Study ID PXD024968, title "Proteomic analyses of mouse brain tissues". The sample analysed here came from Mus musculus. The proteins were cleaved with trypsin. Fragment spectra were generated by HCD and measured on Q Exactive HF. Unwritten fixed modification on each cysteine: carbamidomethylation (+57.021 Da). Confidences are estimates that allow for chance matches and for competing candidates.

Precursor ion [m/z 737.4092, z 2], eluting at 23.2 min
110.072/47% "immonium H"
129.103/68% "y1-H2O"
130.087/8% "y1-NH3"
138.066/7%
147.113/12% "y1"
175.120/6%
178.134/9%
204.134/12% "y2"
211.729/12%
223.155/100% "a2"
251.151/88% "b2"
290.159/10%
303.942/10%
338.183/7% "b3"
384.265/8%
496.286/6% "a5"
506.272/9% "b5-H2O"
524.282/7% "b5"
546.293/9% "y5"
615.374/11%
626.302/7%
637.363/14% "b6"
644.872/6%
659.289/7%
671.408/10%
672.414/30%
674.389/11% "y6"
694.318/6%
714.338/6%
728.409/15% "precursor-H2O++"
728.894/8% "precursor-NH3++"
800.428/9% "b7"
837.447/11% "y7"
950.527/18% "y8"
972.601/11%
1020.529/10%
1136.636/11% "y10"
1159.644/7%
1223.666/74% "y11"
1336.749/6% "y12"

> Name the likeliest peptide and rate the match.
HISSVLYKENVGK
Certainty: 0.99
Close rivals: none

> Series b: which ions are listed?
b2, b3, b5, b6 and b7.

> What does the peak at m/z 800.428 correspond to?
The signal at m/z 800.428 corresponds to b7, namely the first 7 residues (HISSVLY), charge 1+.

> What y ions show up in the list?
y1, y2, y5, y6, y7, y8, y10, y11 and y12.

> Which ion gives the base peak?
m/z 223.155: a2, the first 2 residues (HI), charge 1+, minus CO.